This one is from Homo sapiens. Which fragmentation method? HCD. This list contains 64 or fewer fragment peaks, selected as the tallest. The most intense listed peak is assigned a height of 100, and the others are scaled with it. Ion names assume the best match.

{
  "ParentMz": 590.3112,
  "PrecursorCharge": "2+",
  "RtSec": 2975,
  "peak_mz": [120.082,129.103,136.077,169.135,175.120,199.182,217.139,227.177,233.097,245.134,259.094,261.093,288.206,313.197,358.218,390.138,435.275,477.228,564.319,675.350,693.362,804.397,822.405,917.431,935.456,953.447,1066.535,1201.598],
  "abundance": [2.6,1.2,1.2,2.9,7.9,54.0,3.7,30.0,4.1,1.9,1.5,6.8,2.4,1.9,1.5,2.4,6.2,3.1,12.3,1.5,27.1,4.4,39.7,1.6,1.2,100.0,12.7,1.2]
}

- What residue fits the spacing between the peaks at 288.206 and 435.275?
  A gap of 147.069 fits phenylalanine (F), residue mass 147.068.

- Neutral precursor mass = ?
  M = (m/z − 1.00728) × 2 = 1178.608 Da.

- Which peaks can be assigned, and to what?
  Imm-F at 120.08, y(1) at 175.12, a(2) at 199.18, internal LM-CO at 217.14, b(2) at 227.18, internal ME-CO at 233.10, internal LM at 245.13, internal EE at 259.09, internal ME at 261.09, y(2) at 288.21, b(3) at 358.22, internal MEE at 390.14, y(3) at 435.28, y(7)++ at 477.23, y(4) at 564.32, y(5)-H2O at 675.35, y(5) at 693.36, y(6)-H2O at 804.40, y(6) at 822.41, y(7) at 953.45, y(8) at 1066.54

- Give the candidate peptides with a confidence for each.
  LLMEEEFIR 99%

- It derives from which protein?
  26S proteasome regulatory subunit 4 (PSMC1, P62191), residues 72 to 80.

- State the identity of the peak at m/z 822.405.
  Peak at m/z 822.405, assigned y(6): the last 6 residues (EEEFIR), charge 1+.

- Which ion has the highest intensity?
  The peak at m/z 953.447 is assigned to y(7), which represents the last 7 residues (MEEEFIR), charge 1+.